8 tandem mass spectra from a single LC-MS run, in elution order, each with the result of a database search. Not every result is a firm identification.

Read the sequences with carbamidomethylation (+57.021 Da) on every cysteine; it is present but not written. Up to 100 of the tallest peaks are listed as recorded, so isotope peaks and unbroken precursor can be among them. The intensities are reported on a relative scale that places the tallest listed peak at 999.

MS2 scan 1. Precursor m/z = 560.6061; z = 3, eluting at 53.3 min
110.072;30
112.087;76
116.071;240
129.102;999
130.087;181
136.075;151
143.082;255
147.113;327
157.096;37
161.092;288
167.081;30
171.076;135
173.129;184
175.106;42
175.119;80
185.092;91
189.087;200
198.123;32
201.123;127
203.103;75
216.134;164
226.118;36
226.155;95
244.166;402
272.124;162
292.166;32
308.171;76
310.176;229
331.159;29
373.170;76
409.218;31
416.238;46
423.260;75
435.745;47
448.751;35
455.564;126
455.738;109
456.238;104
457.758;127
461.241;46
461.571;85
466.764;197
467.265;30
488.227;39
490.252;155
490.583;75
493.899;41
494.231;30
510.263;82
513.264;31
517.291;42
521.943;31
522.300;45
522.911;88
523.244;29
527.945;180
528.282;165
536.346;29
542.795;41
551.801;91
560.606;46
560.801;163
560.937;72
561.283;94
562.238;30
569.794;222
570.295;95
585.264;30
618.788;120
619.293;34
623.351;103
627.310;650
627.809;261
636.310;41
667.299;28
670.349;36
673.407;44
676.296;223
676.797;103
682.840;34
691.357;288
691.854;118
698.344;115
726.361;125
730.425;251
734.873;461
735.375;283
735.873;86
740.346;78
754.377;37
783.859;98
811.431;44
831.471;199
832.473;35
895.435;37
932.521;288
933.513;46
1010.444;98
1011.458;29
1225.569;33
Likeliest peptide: LSKDLDRPESQS[Phospho]PK, strong, 90%; else LSKDLDRPES[Phospho]QSPK, very weak, 10%
What each peak is for the leading candidate:
m/z 112.087: immonium R-NH3
m/z 129.102: y1-H2O
m/z 130.087: y1-NH3
m/z 147.113: y1
m/z 157.096: y3-H3PO4^2+
m/z 173.129: a2
m/z 201.123: b2
m/z 226.155: y2-H2O
m/z 244.166: y2
m/z 331.159: internal-SKD
m/z 455.738: y8-H3PO4^2+
m/z 456.238: y8-H3PO4^2+ isotope
m/z 493.899: y12^3+
m/z 494.231: y12^3+ isotope
m/z 522.911: y13^3+
m/z 523.244: y13^3+ isotope
m/z 527.945: prec-H3PO4^3+
m/z 528.282: prec-H3PO4^3+ isotope
m/z 560.606: prec^3+
m/z 560.937: prec^3+ isotope
m/z 562.238: y9^2+
m/z 569.794: y10-H3PO4^2+
m/z 570.295: y10-H3PO4^2+ isotope
m/z 618.788: y10^2+
m/z 619.293: y10^2+ isotope
m/z 627.310: y11-H3PO4^2+
m/z 627.809: y11-H3PO4^2+ isotope
m/z 667.299: y11-H2O^2+
m/z 676.296: y11^2+
m/z 676.797: y11^2+ isotope
m/z 691.357: y12-H3PO4^2+
m/z 691.854: y12-H3PO4^2+ isotope
m/z 734.873: y13-H3PO4^2+
m/z 735.375: y13-H3PO4^2+ isotope
m/z 735.873: y13-H3PO4^2+ 2nd isotope
m/z 740.346: y12^2+
m/z 754.377: y7-H3PO4
m/z 783.859: y13^2+
m/z 811.431: b7-NH3
Apparently also in the isolation window: STTTGHLIYK, 2+, precursor 560.80. Ions: b2 189.087, y2 310.176, y3 423.260, y4 536.346, b6 585.264, y5 673.407, b7 698.344, y6 730.425, y7 831.471, y8 932.521

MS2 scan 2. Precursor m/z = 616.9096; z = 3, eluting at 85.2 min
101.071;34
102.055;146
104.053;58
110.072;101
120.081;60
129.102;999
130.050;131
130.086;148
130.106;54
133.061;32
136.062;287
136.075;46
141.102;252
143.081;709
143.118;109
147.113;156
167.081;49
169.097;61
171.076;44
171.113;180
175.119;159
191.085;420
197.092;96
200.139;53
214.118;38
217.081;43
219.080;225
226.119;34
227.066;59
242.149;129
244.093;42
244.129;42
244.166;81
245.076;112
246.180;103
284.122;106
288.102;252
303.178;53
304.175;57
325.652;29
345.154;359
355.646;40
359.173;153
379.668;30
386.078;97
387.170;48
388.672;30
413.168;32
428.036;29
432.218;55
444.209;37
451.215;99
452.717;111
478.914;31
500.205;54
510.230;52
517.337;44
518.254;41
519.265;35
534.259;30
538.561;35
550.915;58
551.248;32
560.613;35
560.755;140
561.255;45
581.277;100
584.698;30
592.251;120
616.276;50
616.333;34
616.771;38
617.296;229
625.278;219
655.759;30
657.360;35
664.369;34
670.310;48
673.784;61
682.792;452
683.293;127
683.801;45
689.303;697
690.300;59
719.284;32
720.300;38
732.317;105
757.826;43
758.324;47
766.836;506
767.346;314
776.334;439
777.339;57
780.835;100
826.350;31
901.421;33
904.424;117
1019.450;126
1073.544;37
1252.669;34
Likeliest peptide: SMS[Phospho]VDETDKSPCEAGR, very strong, 99%
What each peak is:
m/z 102.055: immonium E
m/z 104.053: immonium M
m/z 175.119: y1
m/z 191.085: a2
m/z 217.081: internal-TD
m/z 219.080: b2
m/z 227.066: internal-DE-H2O
m/z 244.129: internal-DK
m/z 245.076: internal-DE
m/z 288.102: b3-H3PO4
m/z 303.178: y3
m/z 345.154: y6^2+
m/z 379.668: y7-H2O^2+
m/z 386.078: b3
m/z 387.170: b4-H3PO4
m/z 388.672: y7^2+
m/z 432.218: y4
m/z 444.209: y8-NH3^2+
m/z 452.717: y8^2+
m/z 510.230: y9^2+
m/z 560.755: y10^2+
m/z 561.255: y10^2+ isotope
m/z 592.251: y5
m/z 625.278: y11^2+
m/z 673.784: y12-H2O^2+
m/z 682.792: y12^2+
m/z 683.293: y12^2+ isotope
m/z 683.801: y12^2+ 2nd isotope
m/z 689.303: y6
m/z 690.300: y6 isotope
m/z 732.317: y13^2+
m/z 758.324: y7-H2O
m/z 766.836: y14-H3PO4^2+
m/z 776.334: y7
m/z 777.339: y7 isotope
m/z 904.424: y8
m/z 1019.450: y9

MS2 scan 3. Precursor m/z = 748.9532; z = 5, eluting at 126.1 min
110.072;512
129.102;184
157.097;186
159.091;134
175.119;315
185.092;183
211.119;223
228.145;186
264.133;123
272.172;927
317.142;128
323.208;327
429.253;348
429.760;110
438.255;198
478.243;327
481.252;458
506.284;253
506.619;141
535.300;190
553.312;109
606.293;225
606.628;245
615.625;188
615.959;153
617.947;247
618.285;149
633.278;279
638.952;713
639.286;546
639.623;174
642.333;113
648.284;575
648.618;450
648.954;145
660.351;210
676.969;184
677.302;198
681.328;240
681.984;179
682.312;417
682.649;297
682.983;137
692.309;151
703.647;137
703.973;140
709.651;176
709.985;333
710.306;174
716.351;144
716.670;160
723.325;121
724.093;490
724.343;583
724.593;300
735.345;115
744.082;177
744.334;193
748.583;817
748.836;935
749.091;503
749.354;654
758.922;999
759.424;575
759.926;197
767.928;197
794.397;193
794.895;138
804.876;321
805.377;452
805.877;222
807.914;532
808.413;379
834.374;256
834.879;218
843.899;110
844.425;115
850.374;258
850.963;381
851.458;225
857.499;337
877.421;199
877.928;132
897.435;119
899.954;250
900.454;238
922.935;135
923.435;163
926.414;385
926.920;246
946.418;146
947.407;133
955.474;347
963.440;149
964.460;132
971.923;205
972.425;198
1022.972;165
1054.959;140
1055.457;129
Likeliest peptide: ARPSS[Phospho]PSTSWHRPASPCPSPGPGHTLPPKPPS[Phospho]PR, weak, 60%; else ARPS[Phospho]SPSTSWHRPASPCPSPGPGHTLPPKPPS[Phospho]PR, very weak, 15%; else ARPSSPSTSWHRPAS[Phospho]PCPSPGPGHTLPPKPPS[Phospho]PR, very weak, 10%
What each peak is for the leading candidate:
m/z 110.072: immonium H
m/z 157.097: internal-PS-CO
m/z 159.091: immonium W
m/z 175.119: y1
m/z 185.092: internal-PS
m/z 211.119: b2-NH3
m/z 228.145: b2
m/z 272.172: y2
m/z 317.142: y5^2+
m/z 323.208: internal-PPK
m/z 429.253: y8-H3PO4^2+
m/z 478.243: y8^2+
m/z 481.252: b5-H3PO4
m/z 535.300: y5-H3PO4
m/z 633.278: y5
m/z 648.284: b17^3+
m/z 648.618: b17^3+ isotope
m/z 648.954: b17^3+ 2nd isotope
m/z 709.651: b19^3+
m/z 709.985: b19^3+ isotope
m/z 758.922: y15-H3PO4^2+
m/z 759.424: y15-H3PO4^2+ isotope
m/z 759.926: y15-H3PO4^2+ 2nd isotope
m/z 794.397: b15-H3PO4^2+
m/z 794.895: b15-H3PO4^2+ isotope
m/z 807.914: y15^2+
m/z 808.413: y15^2+ isotope
m/z 834.374: b15-H2O^2+
m/z 834.879: b15-H2O^2+ isotope
m/z 850.963: y17-H3PO4^2+
m/z 851.458: y17-H3PO4^2+ isotope
m/z 857.499: y8-H3PO4
m/z 899.954: y17^2+
m/z 900.454: y17^2+ isotope
m/z 922.935: b17-H3PO4^2+
m/z 923.435: b17-H3PO4^2+ isotope
m/z 955.474: y8
m/z 971.923: b17^2+
m/z 972.425: b17^2+ isotope
m/z 1054.959: b19-H2O^2+
m/z 1055.457: b19-H2O^2+ isotope

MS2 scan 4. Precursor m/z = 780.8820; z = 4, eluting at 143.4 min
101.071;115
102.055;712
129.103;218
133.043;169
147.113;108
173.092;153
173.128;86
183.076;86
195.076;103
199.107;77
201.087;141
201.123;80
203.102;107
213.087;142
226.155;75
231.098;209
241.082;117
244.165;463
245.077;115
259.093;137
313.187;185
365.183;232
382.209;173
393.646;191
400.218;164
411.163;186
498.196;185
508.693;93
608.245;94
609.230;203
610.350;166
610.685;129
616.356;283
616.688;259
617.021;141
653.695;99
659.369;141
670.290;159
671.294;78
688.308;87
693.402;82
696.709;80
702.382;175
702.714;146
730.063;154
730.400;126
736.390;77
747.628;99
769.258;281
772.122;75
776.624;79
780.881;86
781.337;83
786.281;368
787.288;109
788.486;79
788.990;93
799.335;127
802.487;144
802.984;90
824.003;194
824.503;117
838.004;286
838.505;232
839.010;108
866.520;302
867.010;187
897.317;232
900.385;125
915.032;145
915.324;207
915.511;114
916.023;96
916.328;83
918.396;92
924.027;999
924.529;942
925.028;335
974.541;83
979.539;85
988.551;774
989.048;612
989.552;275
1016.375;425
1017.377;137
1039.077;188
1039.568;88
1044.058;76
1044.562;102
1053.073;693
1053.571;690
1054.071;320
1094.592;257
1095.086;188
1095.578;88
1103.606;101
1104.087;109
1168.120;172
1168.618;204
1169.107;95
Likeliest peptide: EALQLRPTRKPLSLAGDEETECQSS[Phospho]PK, very strong, 98%
What each peak is:
m/z 101.071: immonium Q
m/z 102.055: a1
m/z 129.103: y1-H2O
m/z 133.043: immonium C(cam)
m/z 147.113: y1
m/z 173.092: a2
m/z 173.128: internal-LS-CO
m/z 183.076: b2-H2O
m/z 199.107: internal-PT
m/z 201.087: b2
m/z 201.123: internal-LS
m/z 203.102: internal-ET-CO
m/z 213.087: internal-ET-H2O
m/z 226.155: y2-H2O
m/z 231.098: internal-ET
m/z 241.082: internal-EE-H2O
m/z 244.165: y2
m/z 245.077: internal-DE
m/z 259.093: internal-EE
m/z 313.187: y3-H3PO4
m/z 393.646: y6^2+
m/z 400.218: y4-H3PO4
m/z 411.163: y3
m/z 498.196: y4
m/z 508.693: y8^2+
m/z 608.245: y5-H2O
m/z 609.230: y5-NH3
m/z 616.356: b17^3+
m/z 616.688: b17^3+ isotope
m/z 617.021: b17^3+ 2nd isotope
m/z 659.369: b18^3+
m/z 688.308: y6-H3PO4
m/z 693.402: b6-H2O
m/z 702.382: b19^3+
m/z 702.714: b19^3+ isotope
m/z 769.258: y6-NH3
m/z 776.624: prec-NH3^4+
m/z 780.881: prec^4+
m/z 786.281: y6
m/z 787.288: y6 isotope
m/z 802.487: b14^2+
m/z 802.984: b14^2+ isotope
m/z 838.004: b15^2+
m/z 838.505: b15^2+ isotope
m/z 839.010: b15^2+ 2nd isotope
m/z 866.520: b16^2+
m/z 897.317: y7-H2O
m/z 915.032: b17-H2O^2+
m/z 915.324: y7
m/z 915.511: b17-NH3^2+
m/z 916.328: y7 isotope
m/z 918.396: y8-H3PO4
m/z 924.027: b17^2+
m/z 924.529: b17^2+ isotope
m/z 925.028: b17^2+ 2nd isotope
m/z 979.539: b18-H2O^2+
m/z 988.551: b18^2+
m/z 989.048: b18^2+ isotope
m/z 989.552: b18^2+ 2nd isotope
m/z 1016.375: y8
m/z 1017.377: y8 isotope
m/z 1044.058: b19-H2O^2+
m/z 1044.562: b19-H2O^2+ isotope
m/z 1053.073: b19^2+
m/z 1053.571: b19^2+ isotope
m/z 1054.071: b19^2+ 2nd isotope
m/z 1094.592: b20-H2O^2+
m/z 1095.086: b20-H2O^2+ isotope
m/z 1103.606: b20^2+
m/z 1168.120: b21^2+
m/z 1168.618: b21^2+ isotope

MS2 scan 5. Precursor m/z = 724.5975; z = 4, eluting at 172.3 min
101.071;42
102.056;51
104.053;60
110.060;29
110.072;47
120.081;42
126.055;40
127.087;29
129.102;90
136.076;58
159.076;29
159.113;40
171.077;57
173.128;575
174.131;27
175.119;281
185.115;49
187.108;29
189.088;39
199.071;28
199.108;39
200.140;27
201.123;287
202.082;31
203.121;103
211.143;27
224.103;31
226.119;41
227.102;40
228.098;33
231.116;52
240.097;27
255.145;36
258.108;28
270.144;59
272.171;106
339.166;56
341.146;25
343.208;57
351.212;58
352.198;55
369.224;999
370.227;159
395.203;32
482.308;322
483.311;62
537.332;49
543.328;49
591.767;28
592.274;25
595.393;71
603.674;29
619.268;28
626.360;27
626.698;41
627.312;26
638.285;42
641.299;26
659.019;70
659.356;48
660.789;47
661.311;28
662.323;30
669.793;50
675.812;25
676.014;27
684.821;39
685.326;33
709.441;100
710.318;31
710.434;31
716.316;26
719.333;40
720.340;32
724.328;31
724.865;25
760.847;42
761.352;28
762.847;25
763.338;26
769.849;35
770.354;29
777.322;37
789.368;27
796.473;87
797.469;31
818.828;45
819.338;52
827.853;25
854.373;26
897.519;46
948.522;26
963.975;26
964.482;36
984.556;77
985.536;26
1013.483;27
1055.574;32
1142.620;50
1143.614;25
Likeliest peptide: TVSS[Phospho]PPTS[Phospho]PRPGSAATVSASTSNIIPPR, very weak, 35%; else TVS[Phospho]SPPTS[Phospho]PRPGSAATVSASTSNIIPPR, very weak, 20%; else TVSS[Phospho]PPTSPRPGS[Phospho]AATVSASTSNIIPPR, very weak, 10%; else TVS[Phospho]SPPTSPRPGS[Phospho]AATVSASTSNIIPPR, very weak, 5%
What each peak is for the leading candidate:
m/z 159.076: internal-SA
m/z 159.113: internal-VS-CO
m/z 171.077: internal-ST-H2O
m/z 173.128: a2
m/z 174.131: a2 isotope
m/z 175.119: y1
m/z 185.115: y3^2+
m/z 187.108: internal-VS
m/z 189.088: internal-ST
m/z 199.108: internal-PT
m/z 201.123: b2
m/z 202.082: internal-SN
m/z 211.143: internal-IP
m/z 255.145: y2-NH3
m/z 270.144: b3-H2O
m/z 272.171: y2
m/z 351.212: y3-H2O
m/z 352.198: y3-NH3
m/z 369.224: y3
m/z 370.227: y3 isotope
m/z 482.308: y4
m/z 483.311: y4 isotope
m/z 595.393: y5
m/z 709.441: y6
m/z 716.316: internal-PPTS[Phospho]PR
m/z 777.322: b15^2+
m/z 796.473: y7
m/z 797.469: y7 isotope
m/z 818.828: b16-H2O^2+
m/z 819.338: b8-H3PO4
m/z 827.853: b16^2+
m/z 897.519: y8
m/z 984.556: y9
m/z 1055.574: y10
m/z 1142.620: y11
m/z 1143.614: y11 isotope

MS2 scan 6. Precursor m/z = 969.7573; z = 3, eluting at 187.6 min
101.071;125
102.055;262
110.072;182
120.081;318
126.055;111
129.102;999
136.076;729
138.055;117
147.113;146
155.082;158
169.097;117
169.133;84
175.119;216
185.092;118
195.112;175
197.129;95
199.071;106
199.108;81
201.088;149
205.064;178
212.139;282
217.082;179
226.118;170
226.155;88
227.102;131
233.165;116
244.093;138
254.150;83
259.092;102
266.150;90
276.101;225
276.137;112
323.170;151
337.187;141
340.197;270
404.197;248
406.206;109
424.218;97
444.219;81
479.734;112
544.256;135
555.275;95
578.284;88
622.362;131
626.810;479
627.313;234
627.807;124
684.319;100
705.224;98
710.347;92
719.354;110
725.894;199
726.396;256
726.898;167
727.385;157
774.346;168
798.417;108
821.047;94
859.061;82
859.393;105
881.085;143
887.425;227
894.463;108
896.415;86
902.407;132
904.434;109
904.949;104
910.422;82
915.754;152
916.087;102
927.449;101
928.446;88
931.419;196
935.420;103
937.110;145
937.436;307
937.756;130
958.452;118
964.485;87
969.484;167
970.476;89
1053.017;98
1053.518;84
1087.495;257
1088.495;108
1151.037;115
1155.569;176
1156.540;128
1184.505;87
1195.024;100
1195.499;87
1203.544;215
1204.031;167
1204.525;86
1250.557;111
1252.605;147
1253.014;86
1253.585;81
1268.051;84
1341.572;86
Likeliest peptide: KM[Oxidation]GAPESGLAEYLFDKHTLGDS[Phospho]DNES, moderate, 75%; else KM[Oxidation]GAPESGLAEYLFDKHTLGDSDNES[Phospho], very weak, 10%; else KM[Oxidation]GAPESGLAEYLFDKHT[Phospho]LGDSDNES, very weak, 5%
What each peak is for the leading candidate:
m/z 102.055: immonium E
m/z 110.072: immonium H
m/z 120.081: immonium F
m/z 136.076: immonium Y
m/z 212.139: b2-CH4SO
m/z 217.082: y2-H2O
m/z 226.118: internal-GAP
m/z 276.101: internal-M[Oxidation]GA
m/z 276.137: b2
m/z 340.197: b4-CH4SO
m/z 404.197: b4
m/z 424.218: internal-YLF
m/z 444.219: b9^2+
m/z 479.734: b10^2+
m/z 544.256: b11^2+
m/z 555.275: internal-PESGLA
m/z 705.224: y7-H3PO4
m/z 710.347: b8-CH4SO
m/z 774.346: b8
m/z 887.425: b9
m/z 894.463: b10-CH4SO
m/z 937.110: prec-H3PO4^3+
m/z 937.436: b17-NH3^2+
m/z 958.452: b10
m/z 1053.017: b19^2+
m/z 1053.518: b19^2+ isotope
m/z 1087.495: b11
m/z 1088.495: b11 isotope
m/z 1184.505: y11-H3PO4
m/z 1195.499: y21-NH3^2+
m/z 1203.544: y22-H3PO4^2+
m/z 1250.557: b12

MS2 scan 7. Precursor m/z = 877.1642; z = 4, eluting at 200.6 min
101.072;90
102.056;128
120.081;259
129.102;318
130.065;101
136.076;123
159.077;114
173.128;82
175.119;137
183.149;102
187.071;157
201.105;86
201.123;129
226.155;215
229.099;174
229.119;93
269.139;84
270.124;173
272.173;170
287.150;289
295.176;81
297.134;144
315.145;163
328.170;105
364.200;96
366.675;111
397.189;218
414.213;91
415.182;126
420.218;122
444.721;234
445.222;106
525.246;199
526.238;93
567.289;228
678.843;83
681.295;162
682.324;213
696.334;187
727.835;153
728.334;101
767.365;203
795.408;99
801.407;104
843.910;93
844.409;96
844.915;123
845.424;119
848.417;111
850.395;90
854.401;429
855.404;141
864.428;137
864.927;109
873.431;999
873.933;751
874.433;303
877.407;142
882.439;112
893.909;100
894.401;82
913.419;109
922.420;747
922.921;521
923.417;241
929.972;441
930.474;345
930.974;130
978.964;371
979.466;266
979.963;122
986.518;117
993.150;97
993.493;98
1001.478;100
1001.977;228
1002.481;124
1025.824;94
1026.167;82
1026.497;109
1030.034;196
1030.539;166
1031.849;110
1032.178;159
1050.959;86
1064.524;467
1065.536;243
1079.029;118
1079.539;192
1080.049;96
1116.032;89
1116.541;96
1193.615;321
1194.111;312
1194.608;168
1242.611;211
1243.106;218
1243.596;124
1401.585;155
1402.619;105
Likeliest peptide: QWVESS[Phospho]PKPMVSLLGSGRPTGS[Phospho]PLSAEFSGTR, moderate, 70%; else QWVES[Phospho]SPKPMVSLLGSGRPTGS[Phospho]PLSAEFSGTR, very weak, 15%; else QWVESS[Phospho]PKPMVSLLGSGRPT[Phospho]GSPLSAEFSGTR, very weak, 10%
What each peak is for the leading candidate:
m/z 101.072: a1
m/z 102.056: immonium E
m/z 120.081: immonium F
m/z 159.077: internal-TG
m/z 173.128: internal-SL-CO
m/z 175.119: y1
m/z 201.105: internal-PM-CO
m/z 201.123: internal-SL
m/z 226.155: internal-PK
m/z 229.099: internal-PM
m/z 229.119: internal-VE
m/z 287.150: a2
m/z 297.134: b2-H2O
m/z 315.145: b2
m/z 328.170: internal-PMV
m/z 397.189: b3-NH3
m/z 414.213: b3
m/z 420.218: y4
m/z 525.246: b4-H2O
m/z 526.238: b4-NH3
m/z 567.289: y5
m/z 696.334: y6
m/z 767.365: y7
m/z 801.407: y16-H3PO4^2+
m/z 844.915: y17-H3PO4^2+
m/z 845.424: y17-H3PO4^2+ isotope
m/z 850.395: y16^2+
m/z 854.401: y8
m/z 855.404: y8 isotope
m/z 873.431: y18-H3PO4^2+
m/z 873.933: y18-H3PO4^2+ isotope
m/z 874.433: y18-H3PO4^2+ 2nd isotope
m/z 893.909: y17^2+
m/z 913.419: y18-H2O^2+
m/z 922.420: y18^2+
m/z 922.921: y18^2+ isotope
m/z 923.417: y18^2+ 2nd isotope
m/z 929.972: y19-H3PO4^2+
m/z 930.474: y19-H3PO4^2+ isotope
m/z 930.974: y19-H3PO4^2+ 2nd isotope
m/z 978.964: y19^2+
m/z 979.466: y19^2+ isotope
m/z 979.963: y19^2+ 2nd isotope
m/z 986.518: y20-H3PO4^2+
m/z 1001.478: b18-H2O^2+
m/z 1001.977: b18-NH3^2+
m/z 1002.481: b18-NH3^2+ isotope
m/z 1030.034: y21-H3PO4^2+
m/z 1030.539: y21-H3PO4^2+ isotope
m/z 1064.524: y10
m/z 1065.536: y10 isotope
m/z 1079.029: y21^2+
m/z 1079.539: y21^2+ isotope
m/z 1080.049: y21^2+ 2nd isotope
m/z 1193.615: y24-H3PO4^2+
m/z 1194.111: y24-H3PO4^2+ isotope
m/z 1194.608: y24-H3PO4^2+ 2nd isotope
m/z 1242.611: y24^2+
m/z 1243.106: y24^2+ isotope

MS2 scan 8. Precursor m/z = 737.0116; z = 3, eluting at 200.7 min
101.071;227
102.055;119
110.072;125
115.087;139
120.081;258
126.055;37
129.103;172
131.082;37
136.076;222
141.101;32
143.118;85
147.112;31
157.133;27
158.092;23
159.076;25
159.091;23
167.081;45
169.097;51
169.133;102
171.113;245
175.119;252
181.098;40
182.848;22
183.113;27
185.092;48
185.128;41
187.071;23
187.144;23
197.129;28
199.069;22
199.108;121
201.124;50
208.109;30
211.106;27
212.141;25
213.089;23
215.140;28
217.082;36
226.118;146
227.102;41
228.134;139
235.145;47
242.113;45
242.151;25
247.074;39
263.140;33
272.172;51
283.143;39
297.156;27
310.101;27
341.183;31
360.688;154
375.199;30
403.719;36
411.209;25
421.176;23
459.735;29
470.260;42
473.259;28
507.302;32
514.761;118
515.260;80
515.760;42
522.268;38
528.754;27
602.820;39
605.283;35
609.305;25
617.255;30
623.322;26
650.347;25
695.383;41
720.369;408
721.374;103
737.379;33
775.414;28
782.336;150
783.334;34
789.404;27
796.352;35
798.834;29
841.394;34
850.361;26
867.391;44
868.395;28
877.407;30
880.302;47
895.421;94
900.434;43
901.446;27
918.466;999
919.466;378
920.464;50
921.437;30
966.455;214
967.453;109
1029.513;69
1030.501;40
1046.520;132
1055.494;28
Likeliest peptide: VYSSS[Phospho]EFLAVQPTPTFAER, weak, 40%; else VYSS[Phospho]SEFLAVQPTPTFAER, very weak, 30%; else VYS[Phospho]SSEFLAVQPTPTFAER, very weak, 30%
What each peak is for the leading candidate:
m/z 101.071: immonium Q
m/z 102.055: immonium E
m/z 120.081: immonium F
m/z 136.076: immonium Y
m/z 143.118: internal-AV-CO
m/z 157.133: internal-LA-CO
m/z 158.092: y1-NH3
m/z 171.113: internal-AV
m/z 175.119: y1
m/z 181.098: internal-PT-H2O
m/z 185.128: internal-LA
m/z 199.108: internal-PT
m/z 226.118: internal-QP
m/z 228.134: internal-VQ
m/z 235.145: a2
m/z 263.140: b2
m/z 360.688: y6^2+
m/z 375.199: y3
m/z 411.209: y7^2+
m/z 459.735: y8^2+
m/z 514.761: y9-H2O^2+
m/z 515.260: y9-H2O^2+ isotope
m/z 515.760: y9-H2O^2+ 2nd isotope
m/z 522.268: y4
m/z 623.322: y5
m/z 720.369: y6
m/z 721.374: y6 isotope
m/z 782.336: b7-H3PO4
m/z 783.334: b7-H3PO4 isotope
m/z 880.302: b7
m/z 895.421: b8-H3PO4
m/z 918.466: y8
m/z 919.466: y8 isotope
m/z 920.464: y8 2nd isotope
m/z 921.437: y16-H2O^2+
m/z 966.455: b9-H3PO4
m/z 967.453: b9-H3PO4 isotope
m/z 1029.513: y9-NH3
m/z 1046.520: y9
m/z 1055.494: y18^2+

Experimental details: Sample from Homo sapiens. Cells lysed in guanidine HCl, trypsin digested, desalted on C18, phosphopeptides enriched by Fe3+-IMAC; nanoLC 3.5 h gradient on C18, Q Exactive Plus, data-dependent HCD, label-free. The sample: health: multiple myeloma; strain: MM.1S; extract: phosphopeptide enrichment (Fe3+-IMAC). Proteolysis was carried out with trypsin. The spectra come from Q Exactive Plus, and fragmentation was by HCD.